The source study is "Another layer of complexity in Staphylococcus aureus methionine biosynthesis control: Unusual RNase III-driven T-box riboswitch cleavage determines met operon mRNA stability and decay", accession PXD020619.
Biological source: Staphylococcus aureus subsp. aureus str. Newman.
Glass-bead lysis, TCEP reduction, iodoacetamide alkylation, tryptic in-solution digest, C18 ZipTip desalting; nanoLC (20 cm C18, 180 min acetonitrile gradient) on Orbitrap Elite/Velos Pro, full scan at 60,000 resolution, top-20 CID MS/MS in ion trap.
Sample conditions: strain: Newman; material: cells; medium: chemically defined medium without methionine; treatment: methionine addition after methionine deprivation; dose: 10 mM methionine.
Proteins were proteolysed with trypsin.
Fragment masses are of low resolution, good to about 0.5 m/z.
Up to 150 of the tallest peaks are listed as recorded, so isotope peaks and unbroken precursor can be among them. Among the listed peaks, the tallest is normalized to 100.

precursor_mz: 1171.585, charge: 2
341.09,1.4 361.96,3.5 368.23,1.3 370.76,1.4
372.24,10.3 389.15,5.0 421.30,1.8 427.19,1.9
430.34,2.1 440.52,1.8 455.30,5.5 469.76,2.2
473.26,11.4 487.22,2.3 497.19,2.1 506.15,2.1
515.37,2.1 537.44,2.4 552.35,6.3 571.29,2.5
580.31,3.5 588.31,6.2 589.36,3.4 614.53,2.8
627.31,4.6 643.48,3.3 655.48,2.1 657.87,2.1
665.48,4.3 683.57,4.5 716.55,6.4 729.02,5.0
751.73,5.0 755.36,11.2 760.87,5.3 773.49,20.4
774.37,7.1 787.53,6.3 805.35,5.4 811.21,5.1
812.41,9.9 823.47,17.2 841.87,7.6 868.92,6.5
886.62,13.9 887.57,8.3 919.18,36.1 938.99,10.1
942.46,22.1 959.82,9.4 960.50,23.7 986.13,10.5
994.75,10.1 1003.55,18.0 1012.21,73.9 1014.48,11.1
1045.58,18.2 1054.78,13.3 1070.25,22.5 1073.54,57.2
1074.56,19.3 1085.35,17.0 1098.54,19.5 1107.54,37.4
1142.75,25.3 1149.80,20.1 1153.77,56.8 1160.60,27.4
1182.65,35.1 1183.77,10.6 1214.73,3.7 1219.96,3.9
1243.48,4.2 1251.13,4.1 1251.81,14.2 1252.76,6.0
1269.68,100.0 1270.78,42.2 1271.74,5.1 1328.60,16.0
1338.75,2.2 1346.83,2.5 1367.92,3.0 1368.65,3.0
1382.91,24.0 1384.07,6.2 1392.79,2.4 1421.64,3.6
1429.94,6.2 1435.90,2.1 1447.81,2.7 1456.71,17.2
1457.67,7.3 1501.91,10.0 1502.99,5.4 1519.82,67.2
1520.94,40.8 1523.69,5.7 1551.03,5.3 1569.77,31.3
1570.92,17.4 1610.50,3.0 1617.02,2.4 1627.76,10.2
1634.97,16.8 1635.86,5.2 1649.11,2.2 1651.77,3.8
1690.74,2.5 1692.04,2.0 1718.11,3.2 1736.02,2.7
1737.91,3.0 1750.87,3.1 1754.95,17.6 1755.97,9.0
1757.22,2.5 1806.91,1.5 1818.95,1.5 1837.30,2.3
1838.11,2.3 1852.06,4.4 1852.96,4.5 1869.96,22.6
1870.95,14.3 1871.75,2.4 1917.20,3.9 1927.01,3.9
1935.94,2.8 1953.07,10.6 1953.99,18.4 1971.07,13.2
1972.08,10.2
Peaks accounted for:
- 372.24: y4
- 473.26: y5
- 588.31: y6
- 716.55: y7
- 773.49: y8
- 886.62: y9
- 1014.48: y11
- 1182.65: y13
- 1269.68: y14
- 1382.91: y15
- 1519.82: y16
- 1634.97: y17
- 1736.02: y18
- 919.18: y19^2
- 1012.21: y21^2
- 506.15: b5
- 823.47: b8
- 960.50: b9
- 1073.54: b10
- 1160.60: b11
- 1328.60: b13
- 1456.71: b15
- 1569.77: b16
- 1754.95: b18
- 1869.96: b19
- 1971.07: b20
- 986.13: b20^2
- 455.30: y5-H2O
- 571.29: y6-NH3
- 755.36: y8-H2O
- 1251.81: y14-H2O
- 1501.91: y16-H2O
- 1818.95: y19-H2O
- 389.15: b4-H2O
- 805.35: b8-H2O
- 942.46: b9-H2O
- 1737.91: b18-NH3
- 1852.06: b19-H2O
- 1953.07: b20-H2O
- 1953.99: b20-NH3
- 1045.58: a10
- 1098.54: b23^2 or y23^2
- 774.37: y8 13C
- 887.57: y9 13C
- 1074.56: b10 13C
- 1183.77: y13 13C
- 1270.78: y14 13C
- 1384.07: y15 13C
- 1457.67: b15 13C
- 1502.99: y16-H2O 13C
- 1520.94: y16 13C
- 1570.92: b16 13C
- 1635.86: y17 13C
- 1755.97: b18 13C
- 1870.95: b19 13C
- 1972.08: b20 13C
Possible peptides:
#1 FGDSVTTDHISPAGAIGKDTPAGK: 99%
Chemical formula: C101H160N28O36 | Matched intensity: 69% | Backbone bonds with an ion: 15 of 23 | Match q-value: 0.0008 | Protein match: Aconitate hydratase A (acnA, P63433) | Species: Staphylococcus aureus | Observed mass: 2341.155 Da | Order taken from the database: F1-D3, S4-V5, P12-A13, G14-A15, P21-K24